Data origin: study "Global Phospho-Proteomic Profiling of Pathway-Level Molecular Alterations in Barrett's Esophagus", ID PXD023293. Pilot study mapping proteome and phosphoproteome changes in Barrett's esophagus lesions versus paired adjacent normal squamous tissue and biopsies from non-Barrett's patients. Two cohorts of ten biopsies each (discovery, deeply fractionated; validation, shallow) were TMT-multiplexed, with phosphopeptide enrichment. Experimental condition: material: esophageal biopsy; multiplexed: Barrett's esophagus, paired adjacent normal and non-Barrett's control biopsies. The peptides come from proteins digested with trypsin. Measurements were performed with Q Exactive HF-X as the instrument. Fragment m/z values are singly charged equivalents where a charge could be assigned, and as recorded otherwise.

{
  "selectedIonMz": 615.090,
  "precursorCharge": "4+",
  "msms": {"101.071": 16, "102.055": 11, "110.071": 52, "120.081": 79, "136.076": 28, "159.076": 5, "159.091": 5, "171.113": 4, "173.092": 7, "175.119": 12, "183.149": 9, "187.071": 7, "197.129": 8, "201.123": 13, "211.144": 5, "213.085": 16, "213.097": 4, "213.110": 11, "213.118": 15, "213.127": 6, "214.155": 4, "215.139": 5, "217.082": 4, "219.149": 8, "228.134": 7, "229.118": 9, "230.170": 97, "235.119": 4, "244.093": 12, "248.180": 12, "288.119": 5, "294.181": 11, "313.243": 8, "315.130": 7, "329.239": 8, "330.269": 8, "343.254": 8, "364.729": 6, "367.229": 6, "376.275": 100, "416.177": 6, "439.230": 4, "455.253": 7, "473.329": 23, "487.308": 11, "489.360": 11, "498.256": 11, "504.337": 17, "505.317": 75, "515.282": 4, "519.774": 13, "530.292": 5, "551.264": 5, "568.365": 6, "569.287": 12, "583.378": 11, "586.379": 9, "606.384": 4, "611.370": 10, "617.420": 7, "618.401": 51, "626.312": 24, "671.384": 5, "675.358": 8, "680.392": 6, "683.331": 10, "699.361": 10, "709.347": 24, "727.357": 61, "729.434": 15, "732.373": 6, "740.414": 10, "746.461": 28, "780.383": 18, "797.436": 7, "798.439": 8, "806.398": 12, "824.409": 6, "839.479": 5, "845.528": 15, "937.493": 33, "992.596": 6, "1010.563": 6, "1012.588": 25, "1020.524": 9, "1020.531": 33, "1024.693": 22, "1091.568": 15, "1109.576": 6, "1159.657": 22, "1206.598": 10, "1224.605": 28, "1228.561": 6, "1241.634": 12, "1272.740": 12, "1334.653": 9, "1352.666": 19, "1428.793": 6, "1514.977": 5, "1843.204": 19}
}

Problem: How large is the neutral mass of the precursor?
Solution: It comes to 2456.331 Da, via (m/z − 1.00728) × 4.

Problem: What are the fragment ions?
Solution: y1 +K[TMT6plex] 376.275, y2 +E 505.317, y3 +L 618.401, y4 +Q 746.461, y5 +V 845.528, y6 +F 992.596, b1 +[TMT6plex]-H 367.229, b3 +SD 569.287, b4 +G 626.312, b5 +T 727.357, b6 +P 824.409, b7 +L 937.493, b8++ +T 519.774, b9 +A 1109.576, b10 +D 1224.605, b11 +Q 1352.666, y2-H2O 487.308, y4-NH3 729.434, y4-H2O++ 364.729, b5-H2O 709.347, b6-H2O 806.398, b8-H2O 1020.531, b9-H2O 1091.568, b10-H2O 1206.598, b11-H2O 1334.653, a5 699.361, int. GT 159.076, int. TA 173.092, int. PL-CO 183.149, int. AD 187.071, int. LT-H2O 197.129, int. PL 211.144, int. LT 215.139, int. VQ 228.134, int. DQ 244.093, int. TAD 288.119, int. ADQ 315.130, int. TADQ 416.177, int. PLTAD 498.256, imm. Q 101.071, imm. E 102.055, imm. H 110.071, imm. F 120.081, cleaved tag 230.170

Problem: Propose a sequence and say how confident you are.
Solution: [TMT6plex]-HSDGTPLTADQIFVQLEK[TMT6plex]
Confidence: high

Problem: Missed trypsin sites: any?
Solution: Missed cleavages: none.